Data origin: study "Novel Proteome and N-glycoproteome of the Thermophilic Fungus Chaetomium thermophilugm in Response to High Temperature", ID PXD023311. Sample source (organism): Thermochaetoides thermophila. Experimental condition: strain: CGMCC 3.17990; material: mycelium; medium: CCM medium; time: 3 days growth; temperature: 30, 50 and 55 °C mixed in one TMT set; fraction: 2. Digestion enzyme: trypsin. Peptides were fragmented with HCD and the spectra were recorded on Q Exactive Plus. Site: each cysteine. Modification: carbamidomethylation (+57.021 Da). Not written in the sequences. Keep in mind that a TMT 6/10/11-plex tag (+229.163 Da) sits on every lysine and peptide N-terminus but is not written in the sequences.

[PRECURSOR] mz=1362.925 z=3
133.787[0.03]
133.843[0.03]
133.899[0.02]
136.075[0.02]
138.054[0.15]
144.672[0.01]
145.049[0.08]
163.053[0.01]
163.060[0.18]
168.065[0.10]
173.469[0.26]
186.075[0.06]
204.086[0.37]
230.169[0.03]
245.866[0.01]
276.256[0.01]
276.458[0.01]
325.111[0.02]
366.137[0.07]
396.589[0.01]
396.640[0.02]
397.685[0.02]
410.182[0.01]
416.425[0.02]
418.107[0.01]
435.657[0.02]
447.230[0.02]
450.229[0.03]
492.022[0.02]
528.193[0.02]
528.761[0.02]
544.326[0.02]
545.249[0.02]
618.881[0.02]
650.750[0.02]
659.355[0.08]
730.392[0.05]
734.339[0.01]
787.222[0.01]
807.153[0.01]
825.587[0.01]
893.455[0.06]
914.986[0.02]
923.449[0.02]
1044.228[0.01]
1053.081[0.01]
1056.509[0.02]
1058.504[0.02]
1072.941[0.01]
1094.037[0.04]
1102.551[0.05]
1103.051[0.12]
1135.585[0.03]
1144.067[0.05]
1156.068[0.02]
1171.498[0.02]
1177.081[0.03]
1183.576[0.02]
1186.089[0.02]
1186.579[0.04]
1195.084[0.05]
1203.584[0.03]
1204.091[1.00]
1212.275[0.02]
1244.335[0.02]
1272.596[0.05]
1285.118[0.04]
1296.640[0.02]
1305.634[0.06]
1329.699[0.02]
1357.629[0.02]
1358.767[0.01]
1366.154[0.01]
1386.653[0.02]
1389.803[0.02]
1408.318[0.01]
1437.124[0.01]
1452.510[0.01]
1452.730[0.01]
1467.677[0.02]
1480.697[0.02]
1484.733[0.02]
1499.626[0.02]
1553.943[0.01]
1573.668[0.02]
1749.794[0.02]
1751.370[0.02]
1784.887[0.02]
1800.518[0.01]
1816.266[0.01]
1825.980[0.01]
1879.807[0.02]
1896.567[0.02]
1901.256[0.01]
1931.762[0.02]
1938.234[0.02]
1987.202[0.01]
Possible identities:
- AGSVDAYYTDVIGNVSTSR plus an N-glycan near 1882 Da; its composition is open, taking the precursor as the M+1 isotope peak (0.90)
Observed mass: 4085.753 Da
Annotated peaks: 136.075 = immonium Y, 138.054 = HexNAc fragment oxonium, 168.065 = HexNAc-2H2O oxonium, 186.075 = HexNAc-H2O oxonium, 204.086 = HexNAc oxonium, 230.169 = whole tag, 366.137 = HexHexNAc oxonium, 450.229 = y4, 528.193 = Hex2HexNAc oxonium, 544.326 = b4, 659.355 = b5, 730.392 = b6, 893.455 = b7, 1056.509 = b8, 1102.551 = Y0^2+, 1103.051 = Y0^2+ iso1, 1204.091 = Y1^2+, 1272.596 = b10, 1305.634 = Y2^2+, 1386.653 = Y3^2+, 1467.677 = Y4^2+, 1484.733 = b12